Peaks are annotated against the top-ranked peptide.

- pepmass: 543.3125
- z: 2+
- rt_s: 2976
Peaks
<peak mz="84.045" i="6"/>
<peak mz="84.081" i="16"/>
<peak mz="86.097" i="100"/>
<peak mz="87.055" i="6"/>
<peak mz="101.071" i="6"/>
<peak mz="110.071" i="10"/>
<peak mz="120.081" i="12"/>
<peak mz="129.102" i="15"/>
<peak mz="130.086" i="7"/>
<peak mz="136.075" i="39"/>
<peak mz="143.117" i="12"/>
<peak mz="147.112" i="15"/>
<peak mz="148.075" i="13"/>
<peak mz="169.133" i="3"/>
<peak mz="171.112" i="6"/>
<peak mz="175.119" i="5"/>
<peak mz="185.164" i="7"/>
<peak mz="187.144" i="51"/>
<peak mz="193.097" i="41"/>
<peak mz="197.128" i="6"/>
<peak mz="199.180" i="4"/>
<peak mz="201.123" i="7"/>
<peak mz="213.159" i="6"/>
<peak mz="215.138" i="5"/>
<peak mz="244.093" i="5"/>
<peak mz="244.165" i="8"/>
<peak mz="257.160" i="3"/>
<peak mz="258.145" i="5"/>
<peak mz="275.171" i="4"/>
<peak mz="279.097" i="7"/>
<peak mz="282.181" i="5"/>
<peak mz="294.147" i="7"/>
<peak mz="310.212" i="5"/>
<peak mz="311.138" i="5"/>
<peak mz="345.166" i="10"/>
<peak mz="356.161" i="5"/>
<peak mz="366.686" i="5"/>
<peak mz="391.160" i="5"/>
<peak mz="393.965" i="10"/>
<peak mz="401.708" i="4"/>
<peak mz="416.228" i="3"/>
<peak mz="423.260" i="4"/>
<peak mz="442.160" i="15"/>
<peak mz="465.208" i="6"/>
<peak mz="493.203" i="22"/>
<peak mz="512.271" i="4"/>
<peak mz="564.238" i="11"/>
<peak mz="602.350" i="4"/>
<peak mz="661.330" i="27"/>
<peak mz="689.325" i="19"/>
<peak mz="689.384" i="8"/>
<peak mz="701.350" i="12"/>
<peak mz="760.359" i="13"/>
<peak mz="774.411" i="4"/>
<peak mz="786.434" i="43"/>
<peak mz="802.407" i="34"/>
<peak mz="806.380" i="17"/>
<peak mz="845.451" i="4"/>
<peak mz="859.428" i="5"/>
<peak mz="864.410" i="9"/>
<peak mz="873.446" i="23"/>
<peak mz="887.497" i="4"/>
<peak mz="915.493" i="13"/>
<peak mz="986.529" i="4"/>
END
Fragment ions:
mz,ion
147.112,y1 +K
275.171,y2 +Q
602.350,y5 +VLD
689.384,y6 +S
786.434,y7 +P
201.123,b2 +LS
129.102,y1-H2O
130.086,y1-NH3
257.160,y2-H2O
258.145,y2-NH3
282.181,b3-H2O
512.271,internal PSVLD
84.045,Imm-Q-NH3
84.081,Imm-K-NH3
86.097,Imm-L/I
101.071,Imm-Q
ID: LSVPSVLDQK
Confidence: high
Molecular formula: C48H84N12O16 | Monoisotopic mass: 1084.6128 Da | Mass error: -2.2 ppm | Explained intensity: 31% | Bond coverage: 6 of 9 | Protein match: PH domain-containing protein (G4VRK9) | Taxon: Schistosoma mansoni | Order not shown by the fragments: L1-S2, V6-D8

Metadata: The biological source of the sample is Schistosoma mansoni. Recorded for this sample: material: esophageal fragment of adult worm; time: adult, 45 days after mouse infection. Protein cleavage by trypsin. Instrument = Q Exactive HF.